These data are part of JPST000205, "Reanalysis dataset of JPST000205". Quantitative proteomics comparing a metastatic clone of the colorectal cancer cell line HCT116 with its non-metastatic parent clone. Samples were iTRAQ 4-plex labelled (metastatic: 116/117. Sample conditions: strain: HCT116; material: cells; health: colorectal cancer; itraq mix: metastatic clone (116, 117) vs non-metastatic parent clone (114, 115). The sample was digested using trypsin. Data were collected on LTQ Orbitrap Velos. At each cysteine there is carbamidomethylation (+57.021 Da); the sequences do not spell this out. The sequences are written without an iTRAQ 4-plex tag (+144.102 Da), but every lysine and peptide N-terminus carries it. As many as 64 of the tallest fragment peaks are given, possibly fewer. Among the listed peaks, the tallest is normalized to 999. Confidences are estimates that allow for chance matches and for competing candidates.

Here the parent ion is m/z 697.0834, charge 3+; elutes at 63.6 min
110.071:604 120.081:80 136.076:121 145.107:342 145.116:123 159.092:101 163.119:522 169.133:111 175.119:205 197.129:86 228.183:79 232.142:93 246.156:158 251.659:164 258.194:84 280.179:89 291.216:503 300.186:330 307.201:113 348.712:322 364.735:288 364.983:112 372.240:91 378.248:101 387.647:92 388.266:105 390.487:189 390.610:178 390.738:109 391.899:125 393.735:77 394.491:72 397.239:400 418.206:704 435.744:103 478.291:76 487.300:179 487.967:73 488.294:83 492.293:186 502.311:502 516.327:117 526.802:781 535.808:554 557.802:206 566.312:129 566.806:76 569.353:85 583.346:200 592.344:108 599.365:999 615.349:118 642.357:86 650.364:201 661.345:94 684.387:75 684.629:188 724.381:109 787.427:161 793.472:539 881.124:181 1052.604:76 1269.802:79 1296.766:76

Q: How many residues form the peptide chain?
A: Its length is 19 residues.

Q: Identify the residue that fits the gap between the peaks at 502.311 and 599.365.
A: The observed gap, 97.054, agrees with the residue mass of proline (P), 97.053.

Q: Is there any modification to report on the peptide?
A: No.

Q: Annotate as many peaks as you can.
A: 291.22 -> y1; 502.31 -> y4; 251.66 -> y4(2+); 599.37 -> y5; 300.19 -> y5(2+); 348.71 -> y6(2+); 793.47 -> y7; 397.24 -> y7(2+); 492.29 -> b9(2+); 535.81 -> b10(2+); 1052.60 -> b10-H2O; 526.80 -> b10-H2O(2+); 583.35 -> b11-H2O(2+)

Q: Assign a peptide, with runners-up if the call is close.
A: VRPASTGGLSLLPPPPGGK (confident)